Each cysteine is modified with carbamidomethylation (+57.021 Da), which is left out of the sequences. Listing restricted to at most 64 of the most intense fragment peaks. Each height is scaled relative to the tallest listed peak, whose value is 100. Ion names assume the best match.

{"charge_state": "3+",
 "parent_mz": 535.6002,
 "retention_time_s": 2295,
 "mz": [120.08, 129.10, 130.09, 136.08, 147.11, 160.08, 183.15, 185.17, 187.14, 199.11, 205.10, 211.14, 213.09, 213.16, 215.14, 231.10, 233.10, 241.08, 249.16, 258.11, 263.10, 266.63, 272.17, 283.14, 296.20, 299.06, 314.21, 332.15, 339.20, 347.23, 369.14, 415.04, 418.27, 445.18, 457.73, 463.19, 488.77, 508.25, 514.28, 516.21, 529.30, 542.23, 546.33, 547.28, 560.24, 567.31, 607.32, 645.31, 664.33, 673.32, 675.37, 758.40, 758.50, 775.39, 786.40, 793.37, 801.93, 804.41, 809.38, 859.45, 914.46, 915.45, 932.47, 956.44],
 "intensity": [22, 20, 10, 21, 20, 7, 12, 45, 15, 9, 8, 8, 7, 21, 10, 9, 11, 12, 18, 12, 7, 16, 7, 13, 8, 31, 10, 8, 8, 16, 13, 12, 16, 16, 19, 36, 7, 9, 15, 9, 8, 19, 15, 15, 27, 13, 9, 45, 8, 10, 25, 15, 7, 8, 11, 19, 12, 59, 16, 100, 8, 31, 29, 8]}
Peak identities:
147.11  y1
347.23  y3
418.27  y4
546.33  y5
675.37  y6
804.41  y7
932.47  y8
233.10  b2
463.19  b4
560.24  b5
673.32  b6
129.10  y1-H2O
130.09  y1-NH3
529.30  y5-NH3
786.40  y7-H2O
914.46  y8-H2O
915.45  y8-NH3
457.73  y8-H2O 2+
514.28  y9-H2O 2+
445.18  b4-H2O
542.23  b5-H2O
205.10  a2
332.15  internal TET
339.20  internal PIQ
Potential peptides:
1) MTETPIQEEQASIK (confident, 99%)
PTMs: none; Elemental formula: C67H113N17O26S; Theoretical neutral mass: 1603.7763 Da; Mass error: +1.5 ppm; Bond coverage: 10 of 13; Measured neutral mass: 1603.779 Da

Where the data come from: Sample from Homo sapiens. The proteins underwent trypsin digestion. The data were collected using HCD fragmentation.